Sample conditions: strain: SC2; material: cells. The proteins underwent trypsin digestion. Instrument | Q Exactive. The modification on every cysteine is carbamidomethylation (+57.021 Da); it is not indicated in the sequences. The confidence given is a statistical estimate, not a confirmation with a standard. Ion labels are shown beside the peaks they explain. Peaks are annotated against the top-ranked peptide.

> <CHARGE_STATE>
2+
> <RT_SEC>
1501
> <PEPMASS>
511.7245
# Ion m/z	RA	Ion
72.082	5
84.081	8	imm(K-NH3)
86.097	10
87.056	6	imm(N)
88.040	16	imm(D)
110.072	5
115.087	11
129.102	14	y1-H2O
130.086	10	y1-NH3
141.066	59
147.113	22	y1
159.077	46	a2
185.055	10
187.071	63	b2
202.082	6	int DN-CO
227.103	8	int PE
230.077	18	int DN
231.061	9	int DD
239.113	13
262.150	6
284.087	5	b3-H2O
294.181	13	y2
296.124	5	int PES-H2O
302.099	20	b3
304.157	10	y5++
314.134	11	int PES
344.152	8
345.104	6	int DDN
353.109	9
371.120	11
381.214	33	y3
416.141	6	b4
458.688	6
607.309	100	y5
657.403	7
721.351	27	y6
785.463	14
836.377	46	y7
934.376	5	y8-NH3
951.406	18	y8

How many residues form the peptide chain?
It has 9 residues.

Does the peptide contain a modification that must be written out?
No, none to report.

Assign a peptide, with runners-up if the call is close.
1. ADDNPESFK: 0.99